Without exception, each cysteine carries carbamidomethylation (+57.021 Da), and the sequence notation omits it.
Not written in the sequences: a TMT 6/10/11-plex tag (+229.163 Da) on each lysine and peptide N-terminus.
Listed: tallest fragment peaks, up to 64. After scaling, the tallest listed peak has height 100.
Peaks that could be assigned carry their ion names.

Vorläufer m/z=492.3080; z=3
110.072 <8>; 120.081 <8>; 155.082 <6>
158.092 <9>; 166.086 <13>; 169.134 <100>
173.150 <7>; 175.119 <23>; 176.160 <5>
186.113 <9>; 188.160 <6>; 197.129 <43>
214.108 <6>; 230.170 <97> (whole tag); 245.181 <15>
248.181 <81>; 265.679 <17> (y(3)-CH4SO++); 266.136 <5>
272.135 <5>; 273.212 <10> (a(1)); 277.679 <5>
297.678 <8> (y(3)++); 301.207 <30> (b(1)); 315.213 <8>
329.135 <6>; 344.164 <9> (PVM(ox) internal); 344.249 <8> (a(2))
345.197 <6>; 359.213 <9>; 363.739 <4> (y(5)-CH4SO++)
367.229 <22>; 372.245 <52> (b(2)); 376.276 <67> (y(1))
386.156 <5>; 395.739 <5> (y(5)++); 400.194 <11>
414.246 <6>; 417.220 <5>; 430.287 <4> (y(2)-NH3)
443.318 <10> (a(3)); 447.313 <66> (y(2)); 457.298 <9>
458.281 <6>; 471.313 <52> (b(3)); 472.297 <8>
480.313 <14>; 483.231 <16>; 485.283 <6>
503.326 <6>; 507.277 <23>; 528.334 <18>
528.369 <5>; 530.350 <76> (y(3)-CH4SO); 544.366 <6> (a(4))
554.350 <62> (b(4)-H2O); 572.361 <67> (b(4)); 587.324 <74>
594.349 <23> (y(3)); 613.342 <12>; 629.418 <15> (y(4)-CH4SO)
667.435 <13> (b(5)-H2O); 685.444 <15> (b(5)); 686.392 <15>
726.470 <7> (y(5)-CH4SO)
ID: AAVTIPVM(ox)AK (99%)
Mods: oxidation on M8; Formula: C61[13C]8H121N13[15N]2O17S; Calculated mass: 1473.8995 Da; Precursor mass error: +1.8 ppm; Explained intensity: 53%; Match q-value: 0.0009; From protein: pyridoxal 5'-phosphate synthase (glutamine hydrolyzing) (EMIHUDRAFT_426056, R1BXE3); Position in protein: 73-82; Protein's organism: Emiliania huxleyi; Stretches of unproven order: P6-V7

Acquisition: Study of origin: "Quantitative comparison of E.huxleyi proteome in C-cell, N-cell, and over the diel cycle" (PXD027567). Sample from Emiliania huxleyi. Protease: trypsin. Fragmentation by HCD; spectra measured on Q Exactive HF.